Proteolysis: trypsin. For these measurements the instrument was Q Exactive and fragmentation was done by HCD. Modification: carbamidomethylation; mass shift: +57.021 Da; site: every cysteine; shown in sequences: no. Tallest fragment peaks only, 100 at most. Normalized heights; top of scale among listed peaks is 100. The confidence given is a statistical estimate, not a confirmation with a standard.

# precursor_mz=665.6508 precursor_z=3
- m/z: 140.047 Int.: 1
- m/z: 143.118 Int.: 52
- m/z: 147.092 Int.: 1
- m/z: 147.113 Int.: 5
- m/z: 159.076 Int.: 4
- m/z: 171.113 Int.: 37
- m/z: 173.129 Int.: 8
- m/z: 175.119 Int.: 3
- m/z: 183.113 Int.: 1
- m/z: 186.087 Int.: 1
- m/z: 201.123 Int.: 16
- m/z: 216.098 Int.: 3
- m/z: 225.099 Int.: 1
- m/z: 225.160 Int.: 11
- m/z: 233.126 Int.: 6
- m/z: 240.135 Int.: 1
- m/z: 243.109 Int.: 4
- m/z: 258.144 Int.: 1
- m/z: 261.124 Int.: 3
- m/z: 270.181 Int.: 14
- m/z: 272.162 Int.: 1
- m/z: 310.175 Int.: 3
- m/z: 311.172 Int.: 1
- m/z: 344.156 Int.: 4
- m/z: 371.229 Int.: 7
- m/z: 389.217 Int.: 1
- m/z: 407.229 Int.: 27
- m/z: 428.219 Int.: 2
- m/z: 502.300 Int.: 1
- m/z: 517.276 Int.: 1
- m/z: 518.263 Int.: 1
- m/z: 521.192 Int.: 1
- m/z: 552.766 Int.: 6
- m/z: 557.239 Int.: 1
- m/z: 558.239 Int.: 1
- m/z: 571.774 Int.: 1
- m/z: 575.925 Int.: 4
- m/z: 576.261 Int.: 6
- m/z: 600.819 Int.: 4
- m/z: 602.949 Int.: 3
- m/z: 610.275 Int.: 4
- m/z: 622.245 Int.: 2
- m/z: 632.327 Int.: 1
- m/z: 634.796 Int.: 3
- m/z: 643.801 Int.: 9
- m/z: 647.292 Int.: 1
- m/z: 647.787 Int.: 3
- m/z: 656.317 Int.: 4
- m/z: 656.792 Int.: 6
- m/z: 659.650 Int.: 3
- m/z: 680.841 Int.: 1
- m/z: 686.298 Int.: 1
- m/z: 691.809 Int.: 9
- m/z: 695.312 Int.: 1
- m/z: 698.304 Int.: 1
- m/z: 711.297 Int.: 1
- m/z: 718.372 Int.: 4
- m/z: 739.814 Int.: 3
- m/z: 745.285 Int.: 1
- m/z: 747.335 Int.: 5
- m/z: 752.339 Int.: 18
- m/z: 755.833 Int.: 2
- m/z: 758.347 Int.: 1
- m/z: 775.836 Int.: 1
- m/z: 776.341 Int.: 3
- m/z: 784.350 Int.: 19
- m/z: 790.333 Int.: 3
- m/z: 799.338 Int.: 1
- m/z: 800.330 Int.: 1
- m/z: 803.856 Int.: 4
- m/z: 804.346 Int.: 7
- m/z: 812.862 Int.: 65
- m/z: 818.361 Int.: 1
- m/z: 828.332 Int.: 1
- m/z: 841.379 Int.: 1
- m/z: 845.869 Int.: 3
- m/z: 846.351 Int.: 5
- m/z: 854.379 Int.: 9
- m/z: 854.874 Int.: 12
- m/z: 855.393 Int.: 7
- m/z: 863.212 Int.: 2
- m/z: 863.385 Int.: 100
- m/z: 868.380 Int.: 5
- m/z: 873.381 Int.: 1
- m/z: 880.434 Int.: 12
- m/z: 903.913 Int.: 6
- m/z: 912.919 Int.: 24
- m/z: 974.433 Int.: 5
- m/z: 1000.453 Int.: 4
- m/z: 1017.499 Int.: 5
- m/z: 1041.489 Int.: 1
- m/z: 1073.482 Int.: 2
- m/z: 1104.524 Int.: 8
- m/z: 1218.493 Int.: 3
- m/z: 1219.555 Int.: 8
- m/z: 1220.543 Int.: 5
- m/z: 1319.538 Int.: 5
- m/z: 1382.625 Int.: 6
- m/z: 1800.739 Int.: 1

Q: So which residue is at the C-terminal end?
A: Lysine, i.e. K.

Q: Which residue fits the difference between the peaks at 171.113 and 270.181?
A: The two peaks differ by 99.068; this matches valine (V), residue mass 99.068.

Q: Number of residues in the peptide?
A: A total of 18 residues.

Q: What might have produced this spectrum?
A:
1. GLVTGGQYDSHKGCQPYK	high, 99%

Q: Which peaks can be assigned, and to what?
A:
143.12  a2
147.11  y1
159.08  internal-TG
171.11  b2
173.13  internal-VT-CO
183.11  internal-VT-H2O
186.09  internal-GQ
201.12  internal-VT
216.10  internal-TGG
225.10  internal-SH
233.13  internal-PY-CO
240.14  internal-VTG-H2O
243.11  internal-GGQ
258.14  internal-VTG
261.12  internal-PY
270.18  b3
310.18  y2
344.16  internal-TGGQ
371.23  b4
389.22  y3-H2O
407.23  y3
517.28  y4-H2O
518.26  y4-NH3
552.77  y9 2+
575.93  y15 3+
576.26  y15 3+ iso1
610.28  y10 2+
659.65  parent-H2O 3+
691.81  y11 2+
695.31  y5
752.34  y6
755.83  y12 2+
775.84  y13-NH3 2+
784.35  y13 2+
803.86  y14-H2O 2+
804.35  y14-NH3 2+
812.86  y14 2+
854.38  y15-H2O 2+
854.87  y15-NH3 2+
863.39  y15 2+
880.43  y7
903.91  y16-H2O 2+
912.92  y16 2+
1017.50  y8
1104.52  y9
1219.56  y10
1382.63  y11